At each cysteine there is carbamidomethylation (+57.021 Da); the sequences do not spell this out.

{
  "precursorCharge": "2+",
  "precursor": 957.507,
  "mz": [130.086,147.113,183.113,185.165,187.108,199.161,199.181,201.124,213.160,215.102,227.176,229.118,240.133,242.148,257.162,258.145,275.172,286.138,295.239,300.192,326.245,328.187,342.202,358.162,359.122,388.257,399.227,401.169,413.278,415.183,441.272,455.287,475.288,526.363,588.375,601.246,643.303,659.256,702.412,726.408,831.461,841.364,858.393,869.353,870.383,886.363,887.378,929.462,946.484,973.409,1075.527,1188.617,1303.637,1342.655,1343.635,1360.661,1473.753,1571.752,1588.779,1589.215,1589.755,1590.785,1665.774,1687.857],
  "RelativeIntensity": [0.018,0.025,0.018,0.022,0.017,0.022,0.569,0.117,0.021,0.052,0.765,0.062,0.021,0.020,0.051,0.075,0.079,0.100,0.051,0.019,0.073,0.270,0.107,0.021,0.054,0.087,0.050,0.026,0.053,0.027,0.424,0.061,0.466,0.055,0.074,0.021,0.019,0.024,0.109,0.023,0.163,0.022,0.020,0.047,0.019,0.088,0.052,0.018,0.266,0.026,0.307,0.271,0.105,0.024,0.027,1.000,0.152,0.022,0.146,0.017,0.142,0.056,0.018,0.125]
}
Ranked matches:
* LLVDIGDLEDENISLQK	0.99
Mods: none | Formula: C83H140N20O31 | Calculated mass: 1912.9993 Da | Matched intensity: 87% | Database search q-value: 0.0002 | Observed mass: 1912.999 Da | Order not fixed by the main ion series: none
Ions assigned: y1-17 (130.086); y1 (147.113); int IS-18 (183.113); int LV-28 (185.165); int VD-28 (187.108); a2 (199.181); int IS (201.124); int LV (213.160); int VD (215.102); b2 (227.176); int DI (229.118); y2-18 (257.162); y2-17 (258.145); y2 (275.172); int DIG (286.138); b3 (326.245); int LVD (328.187); int DLE (358.162); int DEN (359.122); y3 (388.257); int IGDL (399.227); int DIGD (401.169); a4 (413.278); int GDLE (415.183); b4 (441.272); y4 (475.288); y5 (588.375); y6 (702.412); b7 (726.408); y7 (831.461); y8-17 (929.462); y8 (946.484); y9 (1075.527); y10 (1188.617); y11 (1303.637); y12-18 (1342.655); y12-17 (1343.635); y12 (1360.661); y13 (1473.753); y14-17 (1571.752); y14 (1588.779); y15 (1687.857)

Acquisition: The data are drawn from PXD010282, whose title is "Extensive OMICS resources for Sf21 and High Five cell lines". Organisms in this study: Spodoptera frugiperda and Trichoplusia ni. The proteins had been digested by trypsin. The software merged each recognised isotope cluster into one peak at charge 1.